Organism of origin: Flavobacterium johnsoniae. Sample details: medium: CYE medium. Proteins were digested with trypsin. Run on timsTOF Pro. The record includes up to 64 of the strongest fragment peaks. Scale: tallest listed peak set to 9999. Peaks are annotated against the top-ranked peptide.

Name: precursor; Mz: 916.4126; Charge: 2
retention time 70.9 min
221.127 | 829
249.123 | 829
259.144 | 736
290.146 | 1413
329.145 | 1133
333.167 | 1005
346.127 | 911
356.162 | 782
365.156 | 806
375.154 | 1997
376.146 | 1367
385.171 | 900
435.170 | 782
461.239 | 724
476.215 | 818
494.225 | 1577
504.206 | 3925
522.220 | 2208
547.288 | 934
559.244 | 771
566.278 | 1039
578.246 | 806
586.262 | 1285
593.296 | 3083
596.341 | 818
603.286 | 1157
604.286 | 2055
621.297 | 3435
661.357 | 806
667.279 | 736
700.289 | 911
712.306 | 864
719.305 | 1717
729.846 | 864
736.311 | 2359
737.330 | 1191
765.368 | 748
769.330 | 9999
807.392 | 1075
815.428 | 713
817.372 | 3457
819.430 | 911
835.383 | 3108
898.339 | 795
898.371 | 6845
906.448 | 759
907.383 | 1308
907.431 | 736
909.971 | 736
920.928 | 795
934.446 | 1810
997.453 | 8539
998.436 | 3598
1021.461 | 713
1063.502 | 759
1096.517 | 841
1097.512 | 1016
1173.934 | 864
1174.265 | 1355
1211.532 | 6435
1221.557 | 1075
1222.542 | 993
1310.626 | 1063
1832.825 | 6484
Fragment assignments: {"290.146": "y2", "712.306": "y5", "769.330": "y6", "898.371": "y7", "997.453": "y8", "1096.517": "y9", "1211.532": "y10", "1310.626": "y11", "375.154": "b4", "522.220": "b5", "621.297": "b6", "736.311": "b7", "835.383": "b8", "934.446": "b9", "1063.502": "b10", "504.206": "b5-H2O", "603.286": "b6-H2O", "817.372": "b8-H2O", "494.225": "a5", "593.296": "a6", "807.392": "a8", "221.127": "int. TF-CO", "249.123": "int. TF", "461.239": "int. FVDV", "1097.512": "y9 13C"}
Sequences that fit:
#1 GTDTFVDVVEGM(+15.99)QFDR (0.99)
Chemical formula: C78H118N20O29S; Precursor mass error: +0.7 ppm; Matched intensity: 60%; Bonds covered: 9 of 15; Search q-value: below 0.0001; Source protein: Chaperonin GroEL (groEL, A5FIV1); Order taken from the database: G1-T4, M12-F14, D15-R16